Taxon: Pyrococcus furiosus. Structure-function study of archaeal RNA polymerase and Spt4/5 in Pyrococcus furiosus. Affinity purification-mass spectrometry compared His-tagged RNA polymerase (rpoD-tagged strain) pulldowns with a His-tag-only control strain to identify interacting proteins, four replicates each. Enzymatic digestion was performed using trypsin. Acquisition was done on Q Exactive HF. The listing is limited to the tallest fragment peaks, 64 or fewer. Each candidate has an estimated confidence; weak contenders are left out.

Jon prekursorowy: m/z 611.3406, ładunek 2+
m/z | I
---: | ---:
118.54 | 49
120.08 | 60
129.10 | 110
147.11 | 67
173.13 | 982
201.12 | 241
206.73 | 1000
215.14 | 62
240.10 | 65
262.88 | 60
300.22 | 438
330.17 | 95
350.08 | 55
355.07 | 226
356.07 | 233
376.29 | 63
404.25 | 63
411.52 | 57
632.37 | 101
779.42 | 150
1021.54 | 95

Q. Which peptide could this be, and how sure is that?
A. SIEIFLDKEK (99%)

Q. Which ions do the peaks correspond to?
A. a2 at 173.13; b2 at 201.12; y6 at 779.42; y1-H2O at 129.10; y5 at 632.37; b3 at 330.17; y8 at 1021.54; y1 at 147.11; y3 at 404.25; imm(F) at 120.08

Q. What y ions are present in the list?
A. y1, y3, y5, y6 and y8.

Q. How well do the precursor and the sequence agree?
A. +1.1 ppm, based on a calculated m/z of 611.3399.

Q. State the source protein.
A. dCMP deaminase (PFDSM3638_08065, A0A5C0XR68), residues 2 to 11.

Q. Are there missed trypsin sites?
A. After K8; 1 in total.